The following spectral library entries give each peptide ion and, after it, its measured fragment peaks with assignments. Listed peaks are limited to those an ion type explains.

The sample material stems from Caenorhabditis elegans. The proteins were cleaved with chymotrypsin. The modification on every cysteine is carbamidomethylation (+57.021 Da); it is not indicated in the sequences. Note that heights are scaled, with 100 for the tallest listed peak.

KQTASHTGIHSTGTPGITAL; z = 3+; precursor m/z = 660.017
155.081|16 internal PG;
173.092|28 internal TA;
203.139|23 y2;
239.150|8 b2-H2O;
251.150|10 internal IH;
268.166|10 internal PGI;
304.186|6 y3;
369.214|7 internal TPGI;
571.346|5 y6;
653.335|7 b6;
737.360|5 b7-NH3;
754.381|8 b7;
924.491|14 b9;
1033.556|8 a10;
1061.552|26 b10;
1148.582|13 b11;
1231.621|7 b12-H2O;
1249.634|8 b12;
1288.641|11 b13-H2O;
1306.651|21 b13;
1379.708|14 a14;
1389.691|98 b14-H2O;
1407.701|63 b14;
1533.782|7 a16;
1543.764|32 b16-H2O;
1561.775|100 b16;
1646.865|13 a17;
1656.852|6 b17-H2O;
1674.860|13 b17;
1757.901|13 b18-H2O
P(correct): 0.99

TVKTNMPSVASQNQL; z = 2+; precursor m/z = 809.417
173.128|94 a2;
242.150|73 y2-H2O;
260.161|26 y2;
266.150|31 internal PSV-H2O;
284.161|40 internal PSV;
330.142|24 internal SQN;
347.139|40 internal TNM;
355.198|44 internal PSVA;
357.177|35 y3-NH3;
374.202|25 y3;
430.265|25 b4;
475.234|71 internal KTNM;
544.309|16 b5;
570.290|44 internal PSVASQ;
572.274|15 y5-NH3;
675.352|100 b6;
772.404|14 b7;
859.438|22 b8;
943.485|37 y9;
958.504|33 b9;
1011.526|18 b10-H2O;
1029.549|40 b10;
1358.676|16 b13
P(correct): 0.99